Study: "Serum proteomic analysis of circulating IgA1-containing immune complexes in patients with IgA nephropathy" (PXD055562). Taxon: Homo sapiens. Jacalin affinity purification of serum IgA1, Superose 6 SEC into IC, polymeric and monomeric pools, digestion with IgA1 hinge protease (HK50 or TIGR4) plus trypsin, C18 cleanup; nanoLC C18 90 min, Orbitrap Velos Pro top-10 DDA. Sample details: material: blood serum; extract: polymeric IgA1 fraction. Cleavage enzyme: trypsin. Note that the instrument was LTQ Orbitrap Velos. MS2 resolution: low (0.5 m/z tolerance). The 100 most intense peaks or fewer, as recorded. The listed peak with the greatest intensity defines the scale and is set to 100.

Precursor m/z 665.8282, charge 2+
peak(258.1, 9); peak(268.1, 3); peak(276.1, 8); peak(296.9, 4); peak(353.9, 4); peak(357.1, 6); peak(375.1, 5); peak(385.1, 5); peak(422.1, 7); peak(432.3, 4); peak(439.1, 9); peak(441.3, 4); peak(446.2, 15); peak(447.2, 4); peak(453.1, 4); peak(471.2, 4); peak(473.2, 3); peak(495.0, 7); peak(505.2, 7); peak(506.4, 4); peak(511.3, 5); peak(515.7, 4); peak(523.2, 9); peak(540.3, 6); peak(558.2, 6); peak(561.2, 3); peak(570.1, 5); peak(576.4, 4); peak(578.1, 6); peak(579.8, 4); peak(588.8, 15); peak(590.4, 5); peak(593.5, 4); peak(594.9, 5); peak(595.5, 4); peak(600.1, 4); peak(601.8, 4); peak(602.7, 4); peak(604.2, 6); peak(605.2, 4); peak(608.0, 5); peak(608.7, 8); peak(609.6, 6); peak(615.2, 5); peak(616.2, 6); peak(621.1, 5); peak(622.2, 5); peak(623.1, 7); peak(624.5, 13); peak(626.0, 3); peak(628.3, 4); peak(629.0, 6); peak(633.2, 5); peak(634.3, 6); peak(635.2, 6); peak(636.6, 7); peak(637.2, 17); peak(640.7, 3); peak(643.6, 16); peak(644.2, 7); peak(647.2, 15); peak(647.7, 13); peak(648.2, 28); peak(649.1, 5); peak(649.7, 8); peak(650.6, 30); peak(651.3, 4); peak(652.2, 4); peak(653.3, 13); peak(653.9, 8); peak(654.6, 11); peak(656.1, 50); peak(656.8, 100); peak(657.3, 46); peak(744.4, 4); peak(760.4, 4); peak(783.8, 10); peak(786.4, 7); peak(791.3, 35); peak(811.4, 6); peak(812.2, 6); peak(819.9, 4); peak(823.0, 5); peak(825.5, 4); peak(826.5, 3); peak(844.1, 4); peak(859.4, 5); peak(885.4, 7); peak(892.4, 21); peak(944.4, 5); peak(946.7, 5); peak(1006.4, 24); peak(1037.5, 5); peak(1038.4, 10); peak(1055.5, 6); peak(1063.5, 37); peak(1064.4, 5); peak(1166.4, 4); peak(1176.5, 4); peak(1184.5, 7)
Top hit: NFIAM[Oxidation]GKNYEK
ID confidence: 0.99
Next best: none found
Formula: C59H91N15O18S; Calculated mass: 1329.6387 Da; Precursor error: +2.3 ppm; Matched intensity: 25%; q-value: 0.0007; Source protein: BAR/IMD domain-containing adapter protein 2 (BAIAP2, Q9UQB8); Location: 30-40; Taxon: Homo sapiens; Order taken from the database: N1-I3, M5-N8
Peaks accounted for:
  258.1 y2-H2O+
  276.1 y2+
  357.1 b3-H2O+
  375.1 b3+
  422.1 y3-NH3+
  439.1 y3+
  446.2 b4+
  447.2 b4+ M+1
  633.2 b6-NH3+
  656.8 p-H2O++
  760.4 b7-H2O+
  885.4 y7+
  892.4 b8+
  1037.5 b9-H2O+
  1038.4 b9-NH3+
  1055.5 b9+
  1166.4 b10-H2O+
  1184.5 b10+